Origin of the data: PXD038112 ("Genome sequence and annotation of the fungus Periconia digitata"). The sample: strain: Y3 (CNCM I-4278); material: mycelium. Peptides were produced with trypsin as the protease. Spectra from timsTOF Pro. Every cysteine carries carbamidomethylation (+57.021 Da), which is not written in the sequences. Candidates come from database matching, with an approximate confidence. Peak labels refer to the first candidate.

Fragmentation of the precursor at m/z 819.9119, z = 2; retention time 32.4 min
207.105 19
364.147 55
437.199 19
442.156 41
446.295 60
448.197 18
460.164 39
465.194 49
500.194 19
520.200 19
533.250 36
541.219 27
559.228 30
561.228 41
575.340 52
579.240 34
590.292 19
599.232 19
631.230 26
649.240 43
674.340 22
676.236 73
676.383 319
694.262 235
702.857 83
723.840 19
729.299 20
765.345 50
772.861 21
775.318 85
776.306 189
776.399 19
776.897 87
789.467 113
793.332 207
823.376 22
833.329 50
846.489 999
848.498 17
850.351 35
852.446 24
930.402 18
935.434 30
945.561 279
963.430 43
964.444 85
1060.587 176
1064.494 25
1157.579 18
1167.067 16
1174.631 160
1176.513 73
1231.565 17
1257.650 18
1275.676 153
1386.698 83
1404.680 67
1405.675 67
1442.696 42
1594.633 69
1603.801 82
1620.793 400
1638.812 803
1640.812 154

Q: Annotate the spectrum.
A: y4 (446.295) | y5 (575.340) | y6 (676.383) | y7 (789.467) | y8 (846.489) | y9 (945.561) | y10 (1060.587) | y11 (1174.631) | y12 (1275.676) | y13++ (702.857) | y14++ (776.399) | b3 (364.147) | b4 (465.194) | b5 (579.240) | b6 (694.262) | b7 (793.332) | b8 (850.351) | b9 (963.430) | b10 (1064.494) | b13 (1405.675) | y11-NH3 (1157.579) | y12-H2O (1257.650) | y13-H2O (1386.698) | b5-H2O (561.228) | b7-H2O (775.318) | b7-NH3 (776.306) | b8-NH3 (833.329) | b11-NH3 (1176.513) | a4 (437.199) | p (1638.812) | internal-ETND (460.164)

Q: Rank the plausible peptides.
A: SFETNDVGITELVSK (99%)

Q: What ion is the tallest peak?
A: The annotation at m/z 846.489 is y8, which stands for the last 8 residues (GITELVSK), charge 1+.

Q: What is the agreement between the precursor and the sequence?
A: The m/z should be 819.9147 in theory, so the error is -3.4 ppm.

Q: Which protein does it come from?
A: Succinate dehydrogenase [ubiquinone] cytochrome b small subunit (PDIGIT_LOCUS12867, A0A9W4UQP6), residues 244 to 258.

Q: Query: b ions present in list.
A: b3, b4, b5, b6, b7, b8, b9, b10 and b13.